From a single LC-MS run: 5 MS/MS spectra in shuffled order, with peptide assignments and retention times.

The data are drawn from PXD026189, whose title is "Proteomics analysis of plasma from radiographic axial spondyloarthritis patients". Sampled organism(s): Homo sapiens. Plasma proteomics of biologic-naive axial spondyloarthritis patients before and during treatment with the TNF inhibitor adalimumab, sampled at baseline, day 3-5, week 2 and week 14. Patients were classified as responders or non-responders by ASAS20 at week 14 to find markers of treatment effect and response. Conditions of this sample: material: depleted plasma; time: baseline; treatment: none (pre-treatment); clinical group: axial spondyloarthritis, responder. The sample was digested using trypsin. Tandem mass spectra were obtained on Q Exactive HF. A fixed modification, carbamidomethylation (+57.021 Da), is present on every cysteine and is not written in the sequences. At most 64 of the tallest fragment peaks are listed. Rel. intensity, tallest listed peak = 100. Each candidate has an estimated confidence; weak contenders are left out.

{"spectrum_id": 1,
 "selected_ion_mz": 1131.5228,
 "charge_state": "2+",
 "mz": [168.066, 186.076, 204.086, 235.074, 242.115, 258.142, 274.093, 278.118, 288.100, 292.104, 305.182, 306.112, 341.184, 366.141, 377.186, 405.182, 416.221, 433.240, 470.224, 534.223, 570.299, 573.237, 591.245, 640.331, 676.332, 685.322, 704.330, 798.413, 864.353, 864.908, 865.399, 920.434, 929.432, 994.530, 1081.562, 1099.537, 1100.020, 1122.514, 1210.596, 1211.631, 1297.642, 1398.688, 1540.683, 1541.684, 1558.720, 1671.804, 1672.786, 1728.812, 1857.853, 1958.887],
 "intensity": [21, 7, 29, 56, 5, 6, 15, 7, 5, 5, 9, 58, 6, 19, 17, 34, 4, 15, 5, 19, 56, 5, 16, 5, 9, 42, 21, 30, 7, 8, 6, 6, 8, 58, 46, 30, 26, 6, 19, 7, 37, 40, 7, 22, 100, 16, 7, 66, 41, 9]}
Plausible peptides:
* M[+15.9949]SAVEGICTSESPVIDHQGTK (confident, 99%)
Fragment annotation:
305.182: y3
433.240: y4
570.299: y5
685.322: y6
798.413: y7
994.530: y9
1081.562: y10
1210.596: y11
1297.642: y12
1398.688: y13
1558.720: y14
1671.804: y15
1728.812: y16
864.908: y16(2+)
1857.853: y17
929.432: y17(2+)
235.074: b2
306.112: b3
405.182: b4
534.223: b5
591.245: b6
704.330: b7
864.353: b8
416.221: y4-NH3
1540.683: y14-H2O
1541.684: y14-NH3
920.434: y17-H2O(2+)
242.115: b3-CH4SO
288.100: b3-H2O
341.184: b4-CH4SO
470.224: b5-CH4SO
573.237: b6-H2O
640.331: b7-CH4SO
278.118: a3
377.186: a4
676.332: a7
1122.514: prec-H2O(2+)
258.142: internal SAV
tR = 39.7 min

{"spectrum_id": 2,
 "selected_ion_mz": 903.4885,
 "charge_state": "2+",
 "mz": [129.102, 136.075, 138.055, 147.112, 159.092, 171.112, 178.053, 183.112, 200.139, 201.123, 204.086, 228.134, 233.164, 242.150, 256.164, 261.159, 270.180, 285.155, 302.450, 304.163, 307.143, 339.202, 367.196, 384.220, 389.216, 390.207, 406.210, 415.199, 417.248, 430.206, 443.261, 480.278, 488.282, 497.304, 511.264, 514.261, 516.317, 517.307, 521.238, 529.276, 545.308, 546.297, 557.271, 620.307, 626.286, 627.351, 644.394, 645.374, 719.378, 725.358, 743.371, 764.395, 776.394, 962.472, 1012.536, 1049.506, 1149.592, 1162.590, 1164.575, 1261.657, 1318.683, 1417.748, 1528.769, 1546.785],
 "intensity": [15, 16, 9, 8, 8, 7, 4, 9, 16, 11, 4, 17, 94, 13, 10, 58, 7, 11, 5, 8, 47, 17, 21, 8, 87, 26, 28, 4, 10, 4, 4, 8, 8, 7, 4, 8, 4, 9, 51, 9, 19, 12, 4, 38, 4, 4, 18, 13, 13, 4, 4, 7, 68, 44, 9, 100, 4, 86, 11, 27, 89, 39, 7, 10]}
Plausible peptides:
* FIQVGVISWGVVDVCK (confident, 99%)
Fragment annotation:
147.112: y1
307.143: y2
406.210: y3
521.238: y4
620.307: y5
719.378: y6
776.394: y7
962.472: y8
1049.506: y9
1162.590: y10
1261.657: y11
1318.683: y12
1417.748: y13
261.159: b2
389.216: b3
488.282: b4
545.308: b5
129.102: y1-H2O
1528.769: y14-NH3
764.395: y14-H2O(2+)
627.351: b6-NH3
233.164: a2
183.112: internal IS-H2O
200.139: internal QV-CO
201.123: internal IS
228.134: internal QV
242.150: internal IQ
256.164: internal VGV
270.180: internal GVI
285.155: internal QVG
430.206: internal SWGV
159.092: immonium W
tR = 84.7 min

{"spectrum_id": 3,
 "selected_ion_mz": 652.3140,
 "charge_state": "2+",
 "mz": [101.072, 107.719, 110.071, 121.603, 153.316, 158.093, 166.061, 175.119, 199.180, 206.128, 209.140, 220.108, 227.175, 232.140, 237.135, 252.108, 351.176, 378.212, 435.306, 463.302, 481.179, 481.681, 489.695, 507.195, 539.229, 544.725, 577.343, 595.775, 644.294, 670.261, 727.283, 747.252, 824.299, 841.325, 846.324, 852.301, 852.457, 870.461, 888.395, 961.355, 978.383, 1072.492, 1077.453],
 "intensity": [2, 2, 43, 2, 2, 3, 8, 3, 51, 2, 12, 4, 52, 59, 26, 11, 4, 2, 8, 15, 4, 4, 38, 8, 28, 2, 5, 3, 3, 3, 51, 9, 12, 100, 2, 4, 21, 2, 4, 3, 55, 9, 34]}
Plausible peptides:
* LIVHNGYCDGR (confident, 99%)
Fragment annotation:
175.119: y1
232.140: y2
507.195: y4
670.261: y5
727.283: y6
841.325: y7
978.383: y8
489.695: y8(2+)
1077.453: y9
539.229: y9(2+)
595.775: y10(2+)
227.175: b2
463.302: b4
577.343: b5
1072.492: b9
158.093: y1-NH3
824.299: y7-NH3
961.355: y8-NH3
481.179: y8-NH3(2+)
199.180: a2
435.306: a4
209.140: internal VH-CO
237.135: internal VH
252.108: internal HN
351.176: internal VHN
110.071: immonium H
481.681: y8-NH3(2+)+i
tR = 21.8 min

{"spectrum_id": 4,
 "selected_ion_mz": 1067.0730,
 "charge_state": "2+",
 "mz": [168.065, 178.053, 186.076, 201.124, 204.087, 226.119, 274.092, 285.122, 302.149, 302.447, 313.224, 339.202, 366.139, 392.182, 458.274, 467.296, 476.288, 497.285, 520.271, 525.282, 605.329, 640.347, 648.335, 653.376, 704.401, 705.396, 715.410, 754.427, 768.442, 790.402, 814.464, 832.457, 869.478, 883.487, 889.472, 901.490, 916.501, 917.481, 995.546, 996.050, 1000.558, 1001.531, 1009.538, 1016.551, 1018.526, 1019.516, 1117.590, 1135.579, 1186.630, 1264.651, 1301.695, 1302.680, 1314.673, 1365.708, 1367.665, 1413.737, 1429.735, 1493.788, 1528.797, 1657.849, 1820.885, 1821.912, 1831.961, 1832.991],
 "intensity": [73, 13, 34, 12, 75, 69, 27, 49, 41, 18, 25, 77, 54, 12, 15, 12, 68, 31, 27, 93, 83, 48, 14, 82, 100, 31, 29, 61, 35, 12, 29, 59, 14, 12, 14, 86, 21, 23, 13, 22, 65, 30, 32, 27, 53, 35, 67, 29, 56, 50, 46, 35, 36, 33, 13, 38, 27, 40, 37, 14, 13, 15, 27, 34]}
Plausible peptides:
* ALKYEVQGEVFTKPQLWP (confident, 99%)
Fragment annotation:
302.149: y2
640.347: y5
768.442: y6
869.478: y7
1016.551: y8
1301.695: y11
1429.735: y12
1528.797: y13
1657.849: y14
313.224: b3
476.288: b4
605.329: b5
704.401: b6
832.457: b7
889.472: b8
1018.526: b9
1117.590: b10
1264.651: b11
1365.708: b12
1493.788: b13
1831.961: b16
916.501: b16(2+)
1009.538: b17(2+)
525.282: y4-H2O
458.274: b4-H2O
339.202: internal PQL
392.182: internal YEV
467.296: internal KPQL
tR = 73.6 min

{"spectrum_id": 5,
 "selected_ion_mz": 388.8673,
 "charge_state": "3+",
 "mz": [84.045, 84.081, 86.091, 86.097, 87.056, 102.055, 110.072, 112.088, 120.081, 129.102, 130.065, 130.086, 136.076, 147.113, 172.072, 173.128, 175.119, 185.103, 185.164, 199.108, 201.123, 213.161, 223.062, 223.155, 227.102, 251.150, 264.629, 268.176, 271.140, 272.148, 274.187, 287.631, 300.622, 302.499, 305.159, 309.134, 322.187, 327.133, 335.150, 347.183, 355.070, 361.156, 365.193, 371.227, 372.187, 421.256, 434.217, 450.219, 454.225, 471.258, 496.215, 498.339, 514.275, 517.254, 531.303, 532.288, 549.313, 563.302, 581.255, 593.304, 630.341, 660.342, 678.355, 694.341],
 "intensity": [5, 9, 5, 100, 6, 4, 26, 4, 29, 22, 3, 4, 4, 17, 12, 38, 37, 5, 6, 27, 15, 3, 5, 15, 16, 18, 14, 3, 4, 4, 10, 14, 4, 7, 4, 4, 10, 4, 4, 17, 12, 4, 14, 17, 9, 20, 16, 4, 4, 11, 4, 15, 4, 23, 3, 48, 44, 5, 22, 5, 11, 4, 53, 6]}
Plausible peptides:
* SLGNVIM[+15.9949]VCR (confident, 99%)
Fragment annotation:
175.119: y1
335.150: y2
434.217: y3
581.255: y4
694.341: y5
454.225: y7(2+)
201.123: b2
372.187: b4
471.258: b5
517.254: y4-CH4SO
630.341: y5-CH4SO
173.128: a2
271.140: internal GNV
86.097: immonium L/I
87.056: immonium N
112.088: immonium R-NH3
tR = 46.6 min